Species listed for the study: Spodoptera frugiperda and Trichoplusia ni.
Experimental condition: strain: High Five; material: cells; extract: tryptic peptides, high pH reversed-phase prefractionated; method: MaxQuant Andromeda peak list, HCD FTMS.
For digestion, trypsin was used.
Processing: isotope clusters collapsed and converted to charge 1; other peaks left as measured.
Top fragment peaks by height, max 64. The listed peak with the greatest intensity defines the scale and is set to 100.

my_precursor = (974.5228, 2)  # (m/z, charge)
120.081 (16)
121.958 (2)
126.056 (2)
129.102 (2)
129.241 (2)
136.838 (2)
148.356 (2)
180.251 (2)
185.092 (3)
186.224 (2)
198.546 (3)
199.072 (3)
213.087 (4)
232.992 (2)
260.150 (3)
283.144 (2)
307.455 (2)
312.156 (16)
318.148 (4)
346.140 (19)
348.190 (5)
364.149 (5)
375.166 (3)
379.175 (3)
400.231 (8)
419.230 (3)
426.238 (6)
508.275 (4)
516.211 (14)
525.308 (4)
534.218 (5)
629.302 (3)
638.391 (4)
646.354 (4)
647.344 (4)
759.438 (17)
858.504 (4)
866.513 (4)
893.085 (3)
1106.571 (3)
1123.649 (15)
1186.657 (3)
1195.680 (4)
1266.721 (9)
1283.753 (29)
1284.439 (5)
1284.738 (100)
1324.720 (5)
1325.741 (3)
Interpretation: DTFSTLPSLQVLNLASNK
Estimated confidence: good
Theoretical neutral mass: 1947.0313 Da
Mass error: -0.1 ppm
Observed mass: 1947.031 Da
Fragment ions:
1283.753  y(12)
346.140  b(3)-H2O
759.438  y(7)
120.081  imm F
1266.721  y(12)-NH3
426.238  internal-PSLQ
534.218  b(5)-H2O
348.190  y(3)
364.149  b(3)
646.354  y(6)
858.504  y(8)
638.391  internal-PSLQVL
525.308  internal-PSLQV
419.230  y(4)
1186.657  y(11)
199.072  b(2)-H2O
129.102  y(1)-H2O